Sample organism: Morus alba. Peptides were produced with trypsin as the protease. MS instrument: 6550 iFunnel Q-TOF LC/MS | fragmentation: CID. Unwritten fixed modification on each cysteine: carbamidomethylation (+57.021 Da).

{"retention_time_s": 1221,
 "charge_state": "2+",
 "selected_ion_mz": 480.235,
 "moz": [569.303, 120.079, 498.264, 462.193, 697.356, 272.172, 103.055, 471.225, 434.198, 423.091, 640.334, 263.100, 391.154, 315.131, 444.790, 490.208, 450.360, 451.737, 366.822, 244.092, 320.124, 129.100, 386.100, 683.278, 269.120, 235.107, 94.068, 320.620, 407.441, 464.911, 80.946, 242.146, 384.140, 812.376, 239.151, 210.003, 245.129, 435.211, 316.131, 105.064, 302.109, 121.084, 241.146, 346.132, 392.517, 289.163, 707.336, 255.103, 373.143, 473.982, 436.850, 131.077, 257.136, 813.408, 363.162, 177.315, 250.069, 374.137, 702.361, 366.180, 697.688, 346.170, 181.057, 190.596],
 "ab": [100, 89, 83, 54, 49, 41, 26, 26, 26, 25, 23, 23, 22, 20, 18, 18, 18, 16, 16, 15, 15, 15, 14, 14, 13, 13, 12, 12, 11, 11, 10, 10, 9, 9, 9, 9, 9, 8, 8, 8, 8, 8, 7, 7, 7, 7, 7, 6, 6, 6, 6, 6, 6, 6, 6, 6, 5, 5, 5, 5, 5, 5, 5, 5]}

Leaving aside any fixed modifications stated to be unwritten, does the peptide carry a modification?
None to report.

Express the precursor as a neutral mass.
Mass (neutral) 958.455 Da, computed as (m/z − 1.00728) × 2.

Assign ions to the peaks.
y5	569.303
immonium F	120.079
y4	498.264
b5	462.193
y7	697.356
y2	272.172
prec-H2O²⁺	471.225
a5	434.198
y6	640.334
b2	263.100
b4	391.154
int. DGA	244.092
b3	320.124
a2	235.107
y8	812.376
b3-H2O	302.109
immonium F M+1	121.084
b4-H2O	373.143
a4	363.162

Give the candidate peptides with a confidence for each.
FDGAAPEPR
Confidence: 0.99

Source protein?
Sulfurtransferase (L484_003021, W9R534, Morus notabilis), residues 276 to 284.